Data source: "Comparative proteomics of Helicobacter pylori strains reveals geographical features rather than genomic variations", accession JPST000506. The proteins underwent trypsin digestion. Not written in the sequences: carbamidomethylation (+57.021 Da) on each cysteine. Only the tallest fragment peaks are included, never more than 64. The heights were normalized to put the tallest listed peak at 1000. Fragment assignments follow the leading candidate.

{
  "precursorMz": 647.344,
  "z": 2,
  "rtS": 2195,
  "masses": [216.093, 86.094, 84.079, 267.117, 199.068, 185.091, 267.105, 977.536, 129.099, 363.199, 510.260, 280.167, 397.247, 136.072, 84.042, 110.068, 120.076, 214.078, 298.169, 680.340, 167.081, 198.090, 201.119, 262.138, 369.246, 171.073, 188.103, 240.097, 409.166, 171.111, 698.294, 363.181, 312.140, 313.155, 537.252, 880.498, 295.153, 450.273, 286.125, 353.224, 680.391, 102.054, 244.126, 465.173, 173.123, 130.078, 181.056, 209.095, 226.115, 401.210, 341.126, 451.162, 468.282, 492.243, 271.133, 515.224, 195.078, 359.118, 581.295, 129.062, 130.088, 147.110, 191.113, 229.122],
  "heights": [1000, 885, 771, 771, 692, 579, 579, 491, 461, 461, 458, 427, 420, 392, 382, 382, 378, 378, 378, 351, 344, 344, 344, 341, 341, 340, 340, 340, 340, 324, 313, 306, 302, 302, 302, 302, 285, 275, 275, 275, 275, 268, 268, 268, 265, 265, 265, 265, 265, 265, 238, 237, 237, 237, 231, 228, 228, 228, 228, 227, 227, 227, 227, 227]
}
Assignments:
y1+ +K	147.110
y2+ +D	262.138
y3+ +T	363.181
y4+ +F	510.260
y5+ +A	581.295
y6+ +V	680.340
y8+ +SI	880.498
y9+ +P	977.536
b2+ +NT	216.093
y1-H2O+	129.099
y1-NH3+	130.088
y2-H2O+	244.126
y4-H2O+	492.243
b2-H2O+	198.090
b2-NH3+	199.068
a2+	188.103
internal PSI-H2O	280.167
internal PSI	298.169
internal PSIV	397.247
internal PSIVA	468.282
immonium K-NH3	84.079
immonium L/I	86.094
Peptide: NTTPSIVAFTDK [99%]
Chemical formula: C57H92N14O20; Theoretical neutral mass: 1292.6612 Da; Matched intensity: 41%; Cleavages seen: 9 of 11; Order not fixed by the main ion series: N1-T2, S5-I6